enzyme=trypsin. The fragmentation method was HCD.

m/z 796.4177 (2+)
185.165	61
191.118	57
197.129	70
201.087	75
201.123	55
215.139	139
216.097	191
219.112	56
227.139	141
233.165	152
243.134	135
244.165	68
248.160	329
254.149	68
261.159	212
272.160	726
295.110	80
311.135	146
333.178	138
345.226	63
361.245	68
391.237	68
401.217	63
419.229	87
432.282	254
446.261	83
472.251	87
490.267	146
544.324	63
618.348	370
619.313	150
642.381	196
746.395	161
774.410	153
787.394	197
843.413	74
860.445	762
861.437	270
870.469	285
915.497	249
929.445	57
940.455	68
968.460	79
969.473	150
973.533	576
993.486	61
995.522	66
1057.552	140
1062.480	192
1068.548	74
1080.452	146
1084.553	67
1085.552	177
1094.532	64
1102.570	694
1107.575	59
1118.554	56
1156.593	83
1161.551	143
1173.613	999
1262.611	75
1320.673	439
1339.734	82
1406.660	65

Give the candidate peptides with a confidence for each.
SALFAQ(+0.98)LNQGEAITK
Reliability: near certain, 99%

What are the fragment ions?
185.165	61 none
191.118	57 internal FA-CO
197.129	70 internal IT-H2O
201.087	75 internal AQ(+0.98)
201.123	55 none
215.139	139 internal IT
216.097	191 none
219.112	56 internal FA
227.139	141 none
233.165	152 internal LF-CO
243.134	135 internal Q(+0.98)L
244.165	68 a3
248.160	329 y2
254.149	68 b3-H2O
261.159	212 internal LF
272.160	726 b3
295.110	80 none
311.135	146 none
333.178	138 none
345.226	63 none
361.245	68 y3
391.237	68 a4
401.217	63 b4-H2O
419.229	87 b4
432.282	254 y4
446.261	83 none
472.251	87 b5-H2O
490.267	146 b5
544.324	63 none
618.348	370 y6
619.313	150 b6
642.381	196 none
746.395	161 y7
774.410	153 none
787.394	197 none
843.413	74 y8-NH3
860.445	762 y8
861.437	270 none
870.469	285 none
915.497	249 none
929.445	57 none
940.455	68 none
968.460	79 none
969.473	150 none
973.533	576 y9
993.486	61 none
995.522	66 none
1057.552	140 none
1062.480	192 none
1068.548	74 none
1080.452	146 none
1084.553	67 y10-H2O
1085.552	177 y10-NH3
1094.532	64 none
1102.570	694 y10
1107.575	59 none
1118.554	56 none
1156.593	83 y11-NH3
1161.551	143 none
1173.613	999 y11
1262.611	75 none
1320.673	439 y12
1339.734	82 none
1406.660	65 none

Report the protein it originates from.
Adenylyl cyclase-associated protein 2 (CAP2, P40123), residues 261 to 275.

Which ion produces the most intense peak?
mz=1173.613; ion=y11; description=the last 11 residues (AQLNQGEAITK), charge 1+

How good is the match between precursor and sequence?
The theoretical m/z is 796.4199, which gives an error of -2.8 ppm.